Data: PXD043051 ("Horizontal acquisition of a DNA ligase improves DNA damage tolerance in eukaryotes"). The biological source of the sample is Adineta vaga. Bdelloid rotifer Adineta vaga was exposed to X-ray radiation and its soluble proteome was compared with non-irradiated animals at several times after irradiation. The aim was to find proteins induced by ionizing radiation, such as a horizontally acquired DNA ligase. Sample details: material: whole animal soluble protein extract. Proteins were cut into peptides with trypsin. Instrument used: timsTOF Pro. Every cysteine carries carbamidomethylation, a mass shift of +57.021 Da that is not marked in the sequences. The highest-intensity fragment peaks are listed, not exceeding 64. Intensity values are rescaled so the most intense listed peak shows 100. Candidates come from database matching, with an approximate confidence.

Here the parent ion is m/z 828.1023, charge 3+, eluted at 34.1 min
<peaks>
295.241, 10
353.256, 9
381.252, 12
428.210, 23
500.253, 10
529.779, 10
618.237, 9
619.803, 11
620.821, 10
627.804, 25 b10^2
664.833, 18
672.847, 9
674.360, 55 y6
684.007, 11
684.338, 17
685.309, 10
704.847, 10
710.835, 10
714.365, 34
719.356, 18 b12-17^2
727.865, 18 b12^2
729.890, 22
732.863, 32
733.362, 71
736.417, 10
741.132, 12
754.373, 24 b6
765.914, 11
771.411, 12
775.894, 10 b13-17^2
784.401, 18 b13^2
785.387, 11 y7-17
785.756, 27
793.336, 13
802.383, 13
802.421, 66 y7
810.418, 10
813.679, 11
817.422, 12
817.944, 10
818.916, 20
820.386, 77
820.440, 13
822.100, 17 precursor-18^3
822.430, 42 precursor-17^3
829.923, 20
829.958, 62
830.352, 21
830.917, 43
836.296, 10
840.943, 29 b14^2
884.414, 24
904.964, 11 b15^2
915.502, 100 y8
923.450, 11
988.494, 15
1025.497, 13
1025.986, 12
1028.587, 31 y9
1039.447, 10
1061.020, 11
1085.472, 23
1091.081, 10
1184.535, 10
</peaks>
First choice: ERPELEEEKNSLIIQGAENKR
Match probability: 0.90
PTMs: none | Chemical formula: C104H176N32O38 | Error: +1.1 ppm | Explained intensity: 35% | Backbone bonds with an ion: 6 of 20 | Measured neutral mass: 2481.285 Da